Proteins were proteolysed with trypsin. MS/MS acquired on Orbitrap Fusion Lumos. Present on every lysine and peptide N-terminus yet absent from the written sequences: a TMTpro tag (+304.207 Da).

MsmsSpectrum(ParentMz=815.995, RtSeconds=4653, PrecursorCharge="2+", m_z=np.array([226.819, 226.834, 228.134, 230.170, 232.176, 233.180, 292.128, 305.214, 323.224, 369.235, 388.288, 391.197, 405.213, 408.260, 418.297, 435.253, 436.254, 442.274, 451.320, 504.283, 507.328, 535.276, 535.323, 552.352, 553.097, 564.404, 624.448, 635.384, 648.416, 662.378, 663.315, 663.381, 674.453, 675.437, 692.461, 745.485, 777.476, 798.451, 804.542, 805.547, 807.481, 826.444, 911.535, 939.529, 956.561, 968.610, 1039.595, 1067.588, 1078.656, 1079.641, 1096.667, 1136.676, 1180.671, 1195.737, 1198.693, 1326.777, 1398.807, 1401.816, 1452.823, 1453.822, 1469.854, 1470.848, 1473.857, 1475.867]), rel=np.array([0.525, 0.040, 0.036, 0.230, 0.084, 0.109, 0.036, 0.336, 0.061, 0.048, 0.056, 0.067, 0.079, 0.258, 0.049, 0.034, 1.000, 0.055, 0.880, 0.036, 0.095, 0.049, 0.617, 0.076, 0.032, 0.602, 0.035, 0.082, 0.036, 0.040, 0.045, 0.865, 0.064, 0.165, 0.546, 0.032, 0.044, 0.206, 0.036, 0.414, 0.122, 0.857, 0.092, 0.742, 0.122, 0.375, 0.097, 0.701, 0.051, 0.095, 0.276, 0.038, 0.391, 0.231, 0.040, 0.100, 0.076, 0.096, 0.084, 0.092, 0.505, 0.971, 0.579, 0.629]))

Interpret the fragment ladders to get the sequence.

For precursor m/z 815.995 and charge 2+: neutral mass 1629.975 Da.

y ions in order from the C-terminus, measured from water plus a proton (19.018):
y1 451.320: +432.302 = K(+304.21)
y2 564.404: +113.084 = L/I
y3 692.461: +128.057 = Q
y4 805.547: +113.086 = L/I
y5 968.610: +163.063 = Y
y6 1096.667: +128.057 = Q
y7 1195.737: +99.070 = V
Mass difference, last y ion to MH+: 435.25 = M with the terminal +304.21

From the N-terminus, the b series, with one proton (1.007) as its origin:
b1 436.254: +435.247 = M with the terminal +304.21
b2 535.323: +99.069 = V
b3 663.381: +128.058 = Q
b4 826.444: +163.063 = Y
b5 939.529: +113.085 = L/I
b6 1067.588: +128.059 = Q
b7 1180.671: +113.083 = L/I
What remains between the final b ion and the whole peptide (MH+, less water)? 432.30 = K(+304.21)

The sequence assigned to this spectrum is MVQYLQIK, and its computed mass is 1629.977 Da. The mass differences alone cannot distinguish L from I.

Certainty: confident
Peak assignments:
ion	m/z
int. VQ	228.134
int. QY	292.128
cleaved tag	305.214
int. VQY	391.197
int. QYL	405.213
a1	408.260
b1	436.254
y1	451.320
int. VQYL	504.283
a2	507.328
b2	535.323
y2	564.404
a3	635.384
b3	663.381
y3-H2O	674.453
y3-NH3	675.437
y3	692.461
a4	798.451
y4	805.547
prec-NH3++	807.481
b4	826.444
a5	911.535
b5	939.529
y5	968.610
a6	1039.595
b6	1067.588
y6-NH3	1079.641
y6	1096.667
b7	1180.671
y7	1195.737